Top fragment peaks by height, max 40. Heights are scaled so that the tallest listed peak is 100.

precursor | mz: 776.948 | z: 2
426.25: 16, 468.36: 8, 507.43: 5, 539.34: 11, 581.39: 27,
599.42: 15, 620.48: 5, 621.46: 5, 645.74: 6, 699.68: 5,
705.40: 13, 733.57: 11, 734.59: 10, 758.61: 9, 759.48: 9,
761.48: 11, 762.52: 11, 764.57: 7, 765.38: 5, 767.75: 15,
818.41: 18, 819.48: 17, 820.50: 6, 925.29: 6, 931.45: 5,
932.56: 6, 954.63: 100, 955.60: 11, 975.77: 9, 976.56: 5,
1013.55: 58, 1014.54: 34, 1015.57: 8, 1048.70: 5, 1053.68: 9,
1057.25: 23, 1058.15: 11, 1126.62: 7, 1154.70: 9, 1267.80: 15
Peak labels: 954.63: y(9) | 1053.68: y(10) | 1154.70: y(11) | 1267.80: y(12) | 599.42: b(5) | 581.39: b(5)-H2O | 1048.70: b(9)-H2O | 955.60: y(9) M+1
What it could be:
- WVLTVPAIWTAPAK, 0.90
Modifications: none
Elemental formula: C77H117N17O17
Bonds covered: 4 of 13

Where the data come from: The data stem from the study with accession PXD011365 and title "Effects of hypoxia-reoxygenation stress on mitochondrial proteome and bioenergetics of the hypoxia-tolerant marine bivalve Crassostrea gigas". Species sampled: Magallana gigas. Experimental condition: material: gill mitochondria; extract: phosphoprotein-enriched mitochondrial proteins. Digestion was done with trypsin. Fragmentation: CID. Fragment m/z values are accurate only to about 0.5.